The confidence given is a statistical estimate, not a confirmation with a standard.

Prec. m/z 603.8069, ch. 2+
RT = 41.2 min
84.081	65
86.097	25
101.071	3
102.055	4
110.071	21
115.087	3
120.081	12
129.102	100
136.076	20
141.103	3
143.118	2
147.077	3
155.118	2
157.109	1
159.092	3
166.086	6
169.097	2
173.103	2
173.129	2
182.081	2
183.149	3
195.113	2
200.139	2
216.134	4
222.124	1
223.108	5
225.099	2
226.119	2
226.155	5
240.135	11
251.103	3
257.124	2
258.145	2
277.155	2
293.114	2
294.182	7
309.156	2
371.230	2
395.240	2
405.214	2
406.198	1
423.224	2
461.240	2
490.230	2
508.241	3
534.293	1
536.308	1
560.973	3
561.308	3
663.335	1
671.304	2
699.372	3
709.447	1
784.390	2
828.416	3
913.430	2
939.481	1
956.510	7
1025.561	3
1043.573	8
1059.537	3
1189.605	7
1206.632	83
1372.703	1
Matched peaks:
| m/z | ion |
|---|---|
| 84.08 | K-NH3 immonium |
| 86.10 | L/I immonium |
| 102.06 | E immonium |
| 120.08 | F immonium |
| 136.08 | Y immonium |
| 166.09 | y1 |
| 223.11 | a2 |
| 251.10 | b2 |
| 277.16 | y2-NH3 |
| 294.18 | y2 |
| 371.23 | internal IEK |
| 405.21 | y3-H2O |
| 406.20 | y3-NH3 |
| 423.22 | y3 |
| 490.23 | b4-H2O |
| 508.24 | b4 |
| 534.29 | internal KEYI |
| 536.31 | y4 |
| 671.30 | b5 |
| 699.37 | y5 |
| 784.39 | b6 |
| 828.42 | y6 |
| 913.43 | b7 |
| 939.48 | y7-NH3 |
| 956.51 | y7 |
Call: YSKEYIEKF
Confidence in the match: high, 99%
Other candidates: none in contention
Precursor error: +2.0 ppm | Bonds covered: 7 of 8 | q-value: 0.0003 | Organism: Homo sapiens

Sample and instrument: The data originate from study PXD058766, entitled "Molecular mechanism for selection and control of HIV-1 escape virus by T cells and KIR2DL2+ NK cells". The study's record names Homo sapiens and Human immunodeficiency virus 1. Sample conditions: strain: CD4.221-C*12:02; material: B lymphoblastoid cells; treatment: HIV-1 NL4-3 PolV472A infection; genotype: virus Pol V472A mutant; time: 3 days post infection; extract: HLA class I peptides (W6/32 immunoprecipitation); fraction: even fraction pool. No protease digestion was performed before the peptides were measured. Data were collected on Q Exactive HF.